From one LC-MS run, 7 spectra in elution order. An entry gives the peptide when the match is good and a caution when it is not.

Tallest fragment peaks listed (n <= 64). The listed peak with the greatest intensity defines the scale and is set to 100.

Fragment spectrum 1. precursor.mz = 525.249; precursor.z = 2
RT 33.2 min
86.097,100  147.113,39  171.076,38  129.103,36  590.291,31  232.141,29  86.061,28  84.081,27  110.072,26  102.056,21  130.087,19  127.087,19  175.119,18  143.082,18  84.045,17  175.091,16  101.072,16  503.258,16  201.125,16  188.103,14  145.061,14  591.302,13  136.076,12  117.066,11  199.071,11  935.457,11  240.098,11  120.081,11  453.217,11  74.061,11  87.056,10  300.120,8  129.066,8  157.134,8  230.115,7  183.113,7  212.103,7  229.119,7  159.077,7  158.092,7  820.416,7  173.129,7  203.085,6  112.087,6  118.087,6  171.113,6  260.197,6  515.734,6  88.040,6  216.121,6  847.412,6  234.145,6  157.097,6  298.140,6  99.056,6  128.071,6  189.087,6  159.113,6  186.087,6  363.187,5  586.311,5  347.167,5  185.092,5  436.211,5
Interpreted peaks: 147.113 (y(1) +K), 363.187 (y(3) +TD), 591.302 (y(5) +EV), 847.412 (y(8) +NAA), 203.085 (b(2) +AM), 129.103 (y(1)-H2O), 130.087 (y(1)-NH3), 175.091 (a(2)), 74.061 (immonium T), 84.045 (immonium E-H2O), 84.081 (immonium K-NH3), 87.056 (immonium N), 88.040 (immonium D), 102.056 (immonium E)
Candidates, best first:
#1 AMNAAEVTDK, probability 50%

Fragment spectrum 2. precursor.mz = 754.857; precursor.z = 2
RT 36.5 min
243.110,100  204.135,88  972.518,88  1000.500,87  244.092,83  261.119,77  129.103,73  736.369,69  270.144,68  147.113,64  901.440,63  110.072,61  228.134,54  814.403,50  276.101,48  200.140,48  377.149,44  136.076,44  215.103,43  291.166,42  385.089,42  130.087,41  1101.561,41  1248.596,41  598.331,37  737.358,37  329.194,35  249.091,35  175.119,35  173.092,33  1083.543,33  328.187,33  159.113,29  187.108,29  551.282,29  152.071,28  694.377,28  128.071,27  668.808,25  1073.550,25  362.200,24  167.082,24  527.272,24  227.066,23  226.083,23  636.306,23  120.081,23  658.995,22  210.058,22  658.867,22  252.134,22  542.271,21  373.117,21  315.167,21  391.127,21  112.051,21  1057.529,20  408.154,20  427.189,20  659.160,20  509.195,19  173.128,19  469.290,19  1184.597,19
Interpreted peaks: 261.119 (y(2) +QN), 408.154 (y(3) +M[Oxidation]), 509.195 (y(4) +T), 469.290 (b(4)), 598.331 (b(5) +E), 814.403 (b(7) +SE), 901.440 (b(8) +S), 1000.500 (b(9) +V), 1101.561 (b(10) +T), 551.282 (b(10)^2), 1248.596 (b(11) +M[Oxidation]), 243.110 (y(2)-H2O), 244.092 (y(2)-NH3), 391.127 (y(3)-NH3), 1083.543 (b(10)-H2O), 542.271 (b(10)-H2O^2), 1184.597 (b(11)-CH4SO), 972.518 (a(9)), 377.149 (TM[Oxidation]Q internal)
Candidates, best first:
#1 RQLAESESVTM[Oxidation]QN, probability 99%
Calculated monoisotopic mass: 1507.6937 Da
Bonds covered: 7 of 12
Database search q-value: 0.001
Peptide ends: one end was not made by the enzyme
Stretches of unproven order: R1-A4, S6-E7, Q12-N13

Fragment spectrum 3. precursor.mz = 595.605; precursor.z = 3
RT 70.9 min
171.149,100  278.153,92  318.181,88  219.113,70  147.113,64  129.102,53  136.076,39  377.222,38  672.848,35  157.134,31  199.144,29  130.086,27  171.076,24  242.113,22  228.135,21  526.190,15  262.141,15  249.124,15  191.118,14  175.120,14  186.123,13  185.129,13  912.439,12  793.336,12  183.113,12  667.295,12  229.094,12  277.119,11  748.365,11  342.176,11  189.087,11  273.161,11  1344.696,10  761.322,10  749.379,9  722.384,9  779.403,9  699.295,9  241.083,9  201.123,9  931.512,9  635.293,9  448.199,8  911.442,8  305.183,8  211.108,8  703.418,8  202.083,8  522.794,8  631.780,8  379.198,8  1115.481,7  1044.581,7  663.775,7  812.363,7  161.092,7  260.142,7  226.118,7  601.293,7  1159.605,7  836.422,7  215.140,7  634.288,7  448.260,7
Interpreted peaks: 147.113 (y(1) +K), 262.141 (y(2) +D), 812.363 (y(6)), 663.775 (y(10)^2), 699.295 (y(11)^2 +A), 793.336 (y(13)^2 +ST), 199.144 (b(2) +VV), 129.102 (y(1)-H2O), 130.086 (y(1)-NH3), 601.293 (y(5)-CH4SO), 748.365 (y(6)-CH4SO), 1115.481 (y(9)-CH4SO), 631.780 (y(10)-CH4SO^2), 667.295 (y(11)-CH4SO^2), 171.149 (a(2))
Candidates, best first:
#1 VVSTAFDDHFM[Oxidation]QQDK via the M+1 peak, probability 85%
Calculated monoisotopic mass: 1782.7883 Da
Bonds covered: 6 of 14
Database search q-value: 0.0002
Stretches of unproven order: S3-T4, F6-H9, F10-Q13

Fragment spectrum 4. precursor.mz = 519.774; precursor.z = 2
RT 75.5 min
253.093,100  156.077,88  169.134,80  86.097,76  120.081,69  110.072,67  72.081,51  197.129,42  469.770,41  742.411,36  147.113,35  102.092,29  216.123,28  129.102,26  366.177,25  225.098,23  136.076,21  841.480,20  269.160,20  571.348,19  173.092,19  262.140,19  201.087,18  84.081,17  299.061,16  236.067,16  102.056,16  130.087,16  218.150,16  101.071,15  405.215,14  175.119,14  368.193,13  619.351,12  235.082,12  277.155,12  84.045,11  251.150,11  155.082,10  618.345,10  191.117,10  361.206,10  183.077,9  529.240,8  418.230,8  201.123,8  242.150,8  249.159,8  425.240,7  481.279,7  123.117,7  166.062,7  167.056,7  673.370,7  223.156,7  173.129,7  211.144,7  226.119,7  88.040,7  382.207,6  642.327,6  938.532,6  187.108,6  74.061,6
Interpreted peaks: 156.077 (y(1) +H), 269.160 (y(2) +L), 673.370 (y(5) +YLQ), 253.093 (b(2) +DH), 366.177 (b(3) +I), 529.240 (b(4) +Y), 642.327 (b(5) +L), 251.150 (y(2)-H2O), 235.082 (b(2)-H2O), 88.040 (a(1)), 225.098 (a(2)), 405.215 (YLQ internal), 84.045 (immonium Q-NH3), 86.097 (immonium L/I), 101.071 (immonium Q), 110.072 (immonium H), 136.076 (immonium Y)
Candidates, best first:
#1 DHIYLQLH, probability 99%
Calculated monoisotopic mass: 1037.5294 Da
Bonds covered: 6 of 7
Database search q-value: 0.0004
Peptide ends: one end was not made by the enzyme
Stretches of unproven order: D1-H2

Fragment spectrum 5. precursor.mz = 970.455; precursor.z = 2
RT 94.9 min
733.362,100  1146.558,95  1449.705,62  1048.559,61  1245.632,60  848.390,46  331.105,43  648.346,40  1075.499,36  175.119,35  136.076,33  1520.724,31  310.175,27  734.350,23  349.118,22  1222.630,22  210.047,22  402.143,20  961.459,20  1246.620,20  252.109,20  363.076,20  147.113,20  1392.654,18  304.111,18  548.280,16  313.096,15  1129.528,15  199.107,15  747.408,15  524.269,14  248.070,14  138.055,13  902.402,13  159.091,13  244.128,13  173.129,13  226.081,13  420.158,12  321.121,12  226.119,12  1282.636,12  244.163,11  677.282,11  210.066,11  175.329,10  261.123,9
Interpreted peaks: 175.119 (y(1) +R), 548.280 (y(5)), 733.362 (y(7) +GQ), 848.390 (y(8) +D), 961.459 (y(9) +I), 1075.499 (y(10) +N), 1146.558 (y(11) +A), 1245.632 (y(12) +V), 1449.705 (y(14) +GF), 1520.724 (y(15) +A), 248.070 (b(2) +C[Carbamidomethyl]S), 349.118 (b(3) +T), 420.158 (b(4) +A), 1129.528 (y(11)-NH3), 331.105 (b(3)-H2O), 402.143 (b(4)-H2O), 677.282 (b(7)-H2O), 321.121 (a(3)), 226.119 (TAA-H2O internal), 244.128 (TAA internal)
Candidates, best first:
#1 C[Carbamidomethyl]STAAGFVANIDGQSTNAR, probability 99%
Calculated monoisotopic mass: 1938.8854 Da
Bonds covered: 12 of 18
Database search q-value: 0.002
Peptide ends: one end was not made by the enzyme
Stretches of unproven order: C1-S2, G6-F7, G13-Q14, S15-A18

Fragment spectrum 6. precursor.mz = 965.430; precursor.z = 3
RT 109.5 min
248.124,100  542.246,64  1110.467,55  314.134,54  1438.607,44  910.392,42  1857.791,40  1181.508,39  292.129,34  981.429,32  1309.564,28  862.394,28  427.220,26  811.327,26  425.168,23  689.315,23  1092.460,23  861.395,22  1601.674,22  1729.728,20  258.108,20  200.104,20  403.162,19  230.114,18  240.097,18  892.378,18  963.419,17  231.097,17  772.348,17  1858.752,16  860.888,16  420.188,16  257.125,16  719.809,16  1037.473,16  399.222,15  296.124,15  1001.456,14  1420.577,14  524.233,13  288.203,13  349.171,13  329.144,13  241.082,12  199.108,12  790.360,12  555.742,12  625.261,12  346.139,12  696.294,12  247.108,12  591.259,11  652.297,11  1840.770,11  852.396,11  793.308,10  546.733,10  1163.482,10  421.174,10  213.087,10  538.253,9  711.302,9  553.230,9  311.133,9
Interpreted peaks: 248.124 (y(2) +TQ), 349.171 (y(3) +T), 1037.473 (y(9)), 625.261 (b(6)), 696.294 (b(7) +A), 811.327 (b(8) +D), 910.392 (b(9) +V), 981.429 (b(10) +A), 1110.467 (b(11) +E), 555.742 (b(11)^2), 1181.508 (b(12) +A), 591.259 (b(12)^2), 1309.564 (b(13) +Q), 1438.607 (b(14) +E), 719.809 (b(14)^2), 1601.674 (b(15) +Y), 1729.728 (b(16) +Q), 1857.791 (b(17) +Q), 230.114 (y(2)-H2O), 241.082 (b(2)-H2O), 793.308 (b(8)-H2O), 892.378 (b(9)-H2O), 963.419 (b(10)-H2O), 1092.460 (b(11)-H2O), 546.733 (b(11)-H2O^2), 1163.482 (b(12)-H2O), 711.302 (b(14)-NH3^2), 1840.770 (b(17)-NH3), 231.097 (a(2)), 199.108 (PT internal), 200.104 (AQ internal), 240.097 (QE-H2O internal), 257.125 (QQ internal), 258.108 (QE internal), 292.129 (YQ internal), 296.124 (PTD-H2O internal), 311.133 (EAQ-H2O internal), 314.134 (PTD internal), 329.144 (EAQ internal), 403.162 (QEY-H2O internal), 420.188 (YQQ internal), 421.174 (QEY internal), 427.220 (PTDI internal), 542.246 (PTDID internal), 689.315 (PTDIDF internal)
Candidates, best first:
#1 EETGAHADVAEAQEYQQPTDIDFTTQ, probability 99%
Calculated monoisotopic mass: 2893.2526 Da
Bonds covered: 14 of 25
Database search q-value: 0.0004
Peptide ends: one end was not made by the enzyme
Stretches of unproven order: E1-H6, P18-F23, T25-Q26

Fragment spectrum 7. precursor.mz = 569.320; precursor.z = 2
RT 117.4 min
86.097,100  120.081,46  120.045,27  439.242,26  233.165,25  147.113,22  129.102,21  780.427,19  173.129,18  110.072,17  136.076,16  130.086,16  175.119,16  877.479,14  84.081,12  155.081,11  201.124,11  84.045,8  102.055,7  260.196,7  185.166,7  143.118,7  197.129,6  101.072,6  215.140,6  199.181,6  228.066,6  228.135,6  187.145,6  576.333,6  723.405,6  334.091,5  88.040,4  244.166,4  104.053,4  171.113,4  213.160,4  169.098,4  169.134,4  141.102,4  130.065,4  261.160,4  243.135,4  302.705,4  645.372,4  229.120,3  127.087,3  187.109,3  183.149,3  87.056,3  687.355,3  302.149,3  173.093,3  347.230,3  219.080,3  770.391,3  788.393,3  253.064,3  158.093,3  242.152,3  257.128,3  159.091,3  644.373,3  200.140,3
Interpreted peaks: 147.113 (y(1) +K), 260.196 (y(2) +L), 347.230 (y(3) +S), 576.333 (y(5) +TQ), 723.405 (y(6) +F), 780.427 (y(7) +G), 877.479 (y(8) +P), 439.242 (y(8)^2), 261.160 (b(2) +LF), 129.102 (y(1)-H2O), 130.086 (y(1)-NH3), 233.165 (a(2)), 127.087 (PG-CO internal), 155.081 (PG internal), 173.129 (SL-CO internal), 201.124 (SL internal), 302.149 (FPG internal), 84.045 (immonium Q-NH3), 84.081 (immonium K-NH3), 86.097 (immonium L/I), 101.072 (immonium Q), 120.081 (immonium F)
Candidates, best first:
#1 LFPGFTQSLK, probability 99%
Calculated monoisotopic mass: 1136.6230 Da
Bonds covered: 7 of 9
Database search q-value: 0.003
Peptide ends: one end was not made by the enzyme
Stretches of unproven order: L1-F2, T6-Q7

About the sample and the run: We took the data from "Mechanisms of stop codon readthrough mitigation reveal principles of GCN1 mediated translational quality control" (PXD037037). Species listed for the study: Caenorhabditis elegans and Homo sapiens. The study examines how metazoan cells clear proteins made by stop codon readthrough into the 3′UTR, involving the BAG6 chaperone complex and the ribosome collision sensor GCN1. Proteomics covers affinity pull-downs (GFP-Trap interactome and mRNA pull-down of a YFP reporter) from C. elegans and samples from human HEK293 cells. Digestion was done with trypsin. The fragmentation method was HCD, and the measurements were made on Q Exactive HF.